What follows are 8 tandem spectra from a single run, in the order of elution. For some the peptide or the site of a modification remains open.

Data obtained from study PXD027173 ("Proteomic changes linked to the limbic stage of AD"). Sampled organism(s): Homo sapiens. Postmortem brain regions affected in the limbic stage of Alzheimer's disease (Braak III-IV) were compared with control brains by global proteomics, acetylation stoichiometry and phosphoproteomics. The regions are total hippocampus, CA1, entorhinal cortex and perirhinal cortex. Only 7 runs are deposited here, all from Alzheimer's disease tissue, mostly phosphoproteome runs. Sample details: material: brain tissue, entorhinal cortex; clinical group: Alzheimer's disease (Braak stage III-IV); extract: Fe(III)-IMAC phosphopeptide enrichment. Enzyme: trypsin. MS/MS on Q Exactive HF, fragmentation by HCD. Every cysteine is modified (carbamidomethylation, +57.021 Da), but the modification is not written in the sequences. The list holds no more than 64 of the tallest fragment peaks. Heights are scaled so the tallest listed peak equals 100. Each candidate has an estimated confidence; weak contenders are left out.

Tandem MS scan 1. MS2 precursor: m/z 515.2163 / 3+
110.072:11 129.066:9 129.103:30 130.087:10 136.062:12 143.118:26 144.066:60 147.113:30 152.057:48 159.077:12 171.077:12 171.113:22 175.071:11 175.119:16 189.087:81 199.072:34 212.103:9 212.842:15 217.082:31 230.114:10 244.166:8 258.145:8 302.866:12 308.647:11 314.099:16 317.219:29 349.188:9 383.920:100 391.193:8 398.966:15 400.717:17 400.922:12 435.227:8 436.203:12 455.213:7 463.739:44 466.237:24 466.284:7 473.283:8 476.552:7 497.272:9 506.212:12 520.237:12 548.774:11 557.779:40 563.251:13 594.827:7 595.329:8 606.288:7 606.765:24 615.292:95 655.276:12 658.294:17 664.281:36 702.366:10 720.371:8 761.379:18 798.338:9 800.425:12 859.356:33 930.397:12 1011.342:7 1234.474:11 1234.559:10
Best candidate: DTDSTGS[Phospho]PDRDGIK
Conf.: 99%
Other possibilities: n/a
Precursor error: +4.6 ppm | Backbone bonds with an ion: 6 of 13 | Measured neutral mass: 1542.627 Da
Identified fragments: 615.292 y12-H3PO4^2+; 189.087 a2; 463.739 y9-H3PO4^2+; 557.779 y11-H3PO4^2+; 664.281 y12^2+; 199.072 b2-H2O; 217.082 b2; 147.113 y1; 129.103 y1-H2O; 317.219 y3; 143.118 internal-GI-CO; 606.765 y11^2+; 171.113 internal-GI; 400.717 y7^2+; 314.099 b3-H2O; 563.251 y10^2+; 655.276 y12-H2O^2+; 159.077 internal-TG; 800.425 y7; 130.087 y1-NH3; 435.227 y8-H3PO4^2+

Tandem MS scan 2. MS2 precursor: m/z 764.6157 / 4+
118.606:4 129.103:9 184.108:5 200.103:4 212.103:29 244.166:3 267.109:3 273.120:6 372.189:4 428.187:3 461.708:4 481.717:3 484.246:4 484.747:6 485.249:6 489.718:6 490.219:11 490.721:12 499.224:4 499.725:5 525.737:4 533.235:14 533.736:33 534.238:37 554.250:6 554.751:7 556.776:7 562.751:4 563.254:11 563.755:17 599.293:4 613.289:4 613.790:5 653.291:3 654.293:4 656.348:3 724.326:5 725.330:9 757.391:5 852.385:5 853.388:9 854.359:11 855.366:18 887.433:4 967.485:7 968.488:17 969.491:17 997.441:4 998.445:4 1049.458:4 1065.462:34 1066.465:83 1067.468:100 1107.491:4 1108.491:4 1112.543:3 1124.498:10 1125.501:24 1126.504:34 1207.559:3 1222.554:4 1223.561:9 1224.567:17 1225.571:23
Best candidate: SGS[Phospho]PSQQRLSPQGQQPLSPQSGSPQQQR
Conf.: 20%
Other possibilities: SGSPSQQRLS[Phospho]PQGQQPLSPQSGSPQQQR 15%; S[Phospho]GSPSQQRLSPQGQQPLSPQSGSPQQQR 10%; SGSPS[Phospho]QQRLSPQGQQPLSPQSGSPQQQR 10%
The site of the modification is ambiguous.
Measured neutral mass: 3054.434 Da
Identified fragments, taking the likeliest candidate: 554.751 b10^2+; 556.776 y10^2+; 1108.491 b10; 654.293 b7-H3PO4; 887.433 y8; 372.189 y6^2+; 656.348 y5; 1112.543 y10

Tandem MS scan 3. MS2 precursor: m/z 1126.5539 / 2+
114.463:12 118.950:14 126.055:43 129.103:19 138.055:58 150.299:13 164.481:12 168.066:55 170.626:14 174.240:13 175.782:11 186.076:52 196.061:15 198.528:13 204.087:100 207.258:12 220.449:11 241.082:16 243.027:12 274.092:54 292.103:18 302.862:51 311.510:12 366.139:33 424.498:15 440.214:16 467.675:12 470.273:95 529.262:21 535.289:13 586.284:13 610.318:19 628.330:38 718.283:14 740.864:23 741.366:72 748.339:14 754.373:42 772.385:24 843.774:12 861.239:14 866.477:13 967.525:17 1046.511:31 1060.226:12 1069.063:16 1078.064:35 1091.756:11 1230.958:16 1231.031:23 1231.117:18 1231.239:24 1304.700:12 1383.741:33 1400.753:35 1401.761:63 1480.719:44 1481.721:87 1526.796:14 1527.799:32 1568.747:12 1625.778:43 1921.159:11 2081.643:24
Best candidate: GSLAEAVGSPPPAAT[Phospho]PTPTPPTR
Conf.: 55%
Other possibilities: n/a
Measured neutral mass: 2251.093 Da
Identified fragments: 470.273 y4; 1480.719 y14; 754.373 b9-H2O; 628.330 b7; 772.385 b9; 740.864 y14^2+; 529.262 b6; 610.318 b7-H2O; 440.214 b5-H2O; 1526.796 y16-H3PO4; 866.477 y8; 586.284 y11-H2O^2+

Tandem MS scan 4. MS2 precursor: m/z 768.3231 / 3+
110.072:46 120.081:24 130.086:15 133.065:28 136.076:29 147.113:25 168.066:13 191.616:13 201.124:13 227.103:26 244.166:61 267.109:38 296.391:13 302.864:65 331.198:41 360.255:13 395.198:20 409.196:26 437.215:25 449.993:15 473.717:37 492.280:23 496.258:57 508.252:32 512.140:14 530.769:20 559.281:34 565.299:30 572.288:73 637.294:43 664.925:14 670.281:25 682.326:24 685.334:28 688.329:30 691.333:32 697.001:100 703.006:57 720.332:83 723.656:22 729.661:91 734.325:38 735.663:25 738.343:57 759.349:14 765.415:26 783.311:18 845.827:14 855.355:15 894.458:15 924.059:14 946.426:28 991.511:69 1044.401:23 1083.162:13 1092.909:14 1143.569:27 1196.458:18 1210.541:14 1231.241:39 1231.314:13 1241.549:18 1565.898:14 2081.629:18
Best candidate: HEGLAETPET[Phospho]S[Phospho]PESLSFSPK
Conf.: 90%
Other possibilities: HEGLAET[Phospho]PETS[Phospho]PESLSFSPK 10%
The site of the modification is ambiguous.
Precursor error: +1.4 ppm | Backbone bonds with an ion: 12 of 19 | From protein: Ankyrin-2 (ANK2, Q01484) | Measured neutral mass: 2301.947 Da
Identified fragments, taking the likeliest candidate: 720.332 b7-H2O; 991.511 y9; 244.166 y2; 738.343 b7; 496.258 y9^2+; 110.072 H immonium; 637.294 b6; 331.198 y3; 267.109 b2; 734.325 y13-H3PO4^2+; 473.717 b9-H2O^2+; 508.252 b5; 565.299 y5; 946.426 b9-H2O; 765.415 y7; 227.103 internal-PE; 409.196 b8-H2O^2+; 437.215 b4; 147.113 y1; 735.663 prec-H3PO4^3+; 120.081 F immonium; 530.769 y10-H3PO4^2+; 783.311 y13^2+; 1241.549 y11-H3PO4; 894.458 y8; 130.086 y1-NH3; 201.124 internal-SL

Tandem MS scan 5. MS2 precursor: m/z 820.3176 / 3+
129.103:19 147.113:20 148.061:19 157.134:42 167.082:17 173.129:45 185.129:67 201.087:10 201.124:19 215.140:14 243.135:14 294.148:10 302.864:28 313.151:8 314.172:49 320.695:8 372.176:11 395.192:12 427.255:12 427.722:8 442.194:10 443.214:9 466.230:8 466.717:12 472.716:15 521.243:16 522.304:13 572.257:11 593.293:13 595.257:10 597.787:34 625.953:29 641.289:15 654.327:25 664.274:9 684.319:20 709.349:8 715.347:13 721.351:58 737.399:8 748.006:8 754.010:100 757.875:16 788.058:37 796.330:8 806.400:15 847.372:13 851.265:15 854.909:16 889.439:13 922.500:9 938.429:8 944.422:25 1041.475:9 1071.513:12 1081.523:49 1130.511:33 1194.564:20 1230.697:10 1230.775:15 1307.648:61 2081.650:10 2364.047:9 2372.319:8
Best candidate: IAELEEEQSQGS[Phospho]T[Phospho]TNSDWM[Oxidation]K
Conf.: 15%
Other possibilities: IAELEEEQSQGS[Phospho]TT[Phospho]NSDWM[Oxidation]K 15%; IAELEEEQS[Phospho]QGS[Phospho]TTNSDWM[Oxidation]K 15%; IAELEEEQS[Phospho]QGST[Phospho]TNSDWM[Oxidation]K 10%
The site of the modification is ambiguous.
Measured neutral mass: 2457.931 Da
Identified fragments, taking the likeliest candidate: 185.129 b2; 314.172 b3; 157.134 a2; 147.113 y1; 129.103 y1-H2O; 427.255 b4; 294.148 y2; 595.257 y4; 664.274 y5-H2O; 796.330 y6

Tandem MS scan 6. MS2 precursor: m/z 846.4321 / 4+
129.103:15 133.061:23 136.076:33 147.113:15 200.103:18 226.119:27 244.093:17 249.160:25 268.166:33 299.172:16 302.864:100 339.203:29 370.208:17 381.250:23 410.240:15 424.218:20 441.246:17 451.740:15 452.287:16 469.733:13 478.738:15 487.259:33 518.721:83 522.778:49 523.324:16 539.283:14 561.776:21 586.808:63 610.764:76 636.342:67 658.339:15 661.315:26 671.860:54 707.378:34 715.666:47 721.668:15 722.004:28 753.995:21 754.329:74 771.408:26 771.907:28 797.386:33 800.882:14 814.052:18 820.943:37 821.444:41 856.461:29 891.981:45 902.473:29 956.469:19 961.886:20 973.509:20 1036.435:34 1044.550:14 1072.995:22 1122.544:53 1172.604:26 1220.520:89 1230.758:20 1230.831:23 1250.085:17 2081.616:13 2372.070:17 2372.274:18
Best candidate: RPPEEPPVAAQVAAQVAAPVALPSPPT[Phospho]PSDGGTK
Conf.: 80%
Other possibilities: n/a
Measured neutral mass: 3381.699 Da
Identified fragments: 1220.520 y12; 518.721 y10^2+; 610.764 y12^2+; 636.342 b12^2+; 586.808 b11^2+; 671.860 b13^2+; 1122.544 y12-H3PO4; 522.778 b10^2+; 891.981 b18^2+; 821.444 b16^2+ isotope; 820.943 b16^2+; 707.378 b14^2+; 1036.435 y10; 487.259 b9^2+; 268.166 internal-PVA; 902.473 b8; 856.461 b17^2+; 339.203 internal-PVAA; 771.907 b15^2+ isotope; 661.315 y7; 1172.604 b11; 771.408 b15^2+; 381.250 internal-PVAL; 561.776 y12-H3PO4^2+; 973.509 b9; 200.103 internal-AQ; 370.208 internal-VAAQ; 299.172 internal-AQV; 451.740 b8^2+; 147.113 y1; 129.103 y1-H2O; 800.882 y16^2+; 1044.550 b10; 469.733 y10-H3PO4^2+

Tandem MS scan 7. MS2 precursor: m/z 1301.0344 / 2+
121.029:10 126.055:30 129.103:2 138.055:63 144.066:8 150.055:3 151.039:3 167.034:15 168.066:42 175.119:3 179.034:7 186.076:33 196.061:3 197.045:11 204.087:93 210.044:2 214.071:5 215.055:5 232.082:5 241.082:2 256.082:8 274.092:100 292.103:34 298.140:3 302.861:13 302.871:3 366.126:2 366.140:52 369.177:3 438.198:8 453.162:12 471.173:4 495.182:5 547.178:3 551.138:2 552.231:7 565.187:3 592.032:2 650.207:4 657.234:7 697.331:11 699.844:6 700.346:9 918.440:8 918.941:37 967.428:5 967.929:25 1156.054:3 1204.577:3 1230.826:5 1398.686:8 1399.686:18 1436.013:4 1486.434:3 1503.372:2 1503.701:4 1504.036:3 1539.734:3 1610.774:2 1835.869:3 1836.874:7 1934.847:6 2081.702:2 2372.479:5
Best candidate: [Acetyl]-S[Phospho]EETVPEAAS[Phospho]PPPPQGQPYFDR
Conf.: 80%
Other possibilities: [Acetyl]-SEET[Phospho]VPEAAS[Phospho]PPPPQGQPYFDR 5%
The site of the modification is ambiguous.
From protein: Beta-adducin (ADD2, P35612) | Measured neutral mass: 2600.054 Da
Identified fragments, taking the likeliest candidate: 697.331 y5; 700.346 y12^2+ isotope; 918.440 y17-H3PO4^2+; 1398.686 y12; 699.844 y12^2+; 967.428 y17^2+; 471.173 b4-H3PO4; 650.207 b5-H2O; 175.119 y1; 1835.869 y17-H3PO4; 1204.577 y10; 241.082 b2-H3PO4; 551.138 b4-H2O

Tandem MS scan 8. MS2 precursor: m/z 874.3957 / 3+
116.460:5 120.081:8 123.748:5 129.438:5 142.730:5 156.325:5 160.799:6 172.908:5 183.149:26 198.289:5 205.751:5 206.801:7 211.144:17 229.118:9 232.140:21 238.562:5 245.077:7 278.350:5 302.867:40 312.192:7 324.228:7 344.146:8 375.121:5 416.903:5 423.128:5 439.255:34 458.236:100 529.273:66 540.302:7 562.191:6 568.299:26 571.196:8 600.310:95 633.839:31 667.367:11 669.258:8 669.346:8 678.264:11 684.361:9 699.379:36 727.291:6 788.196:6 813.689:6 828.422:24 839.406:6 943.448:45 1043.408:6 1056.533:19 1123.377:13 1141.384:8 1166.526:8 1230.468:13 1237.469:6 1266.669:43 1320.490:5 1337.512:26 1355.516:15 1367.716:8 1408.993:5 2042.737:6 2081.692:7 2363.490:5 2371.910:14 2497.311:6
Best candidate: TGLCS[Phospho]PEDNSLTPLLDEVAAPEGR
Conf.: 80%
Other possibilities: T[Phospho]GLCSPEDNSLTPLLDEVAAPEGR 10%
The site of the modification is ambiguous.
From protein: Protein FAM171A2 (FAM171A2, A8MVW0) | Measured neutral mass: 2620.165 Da
Identified fragments, taking the likeliest candidate: 458.236 y4; 600.310 y6; 529.273 y5; 943.448 y9; 1266.669 y12; 699.379 y7; 439.255 internal-PLLD; 633.839 y12^2+; 1337.512 b12-H2O; 183.149 internal-PL-CO; 568.299 internal-PLLDE; 828.422 y8; 232.140 y2; 1056.533 y10; 211.144 internal-PL; 1355.516 b12; 1123.377 b10-H2O; 667.367 internal-PLLDEV; 229.118 internal-LD; 684.361 y13^2+; 1141.384 b10; 1367.716 y13; 344.146 internal-DEV; 245.077 internal-ED; 324.228 internal-PLL; 312.192 internal-LTP; 1043.408 b10-H3PO4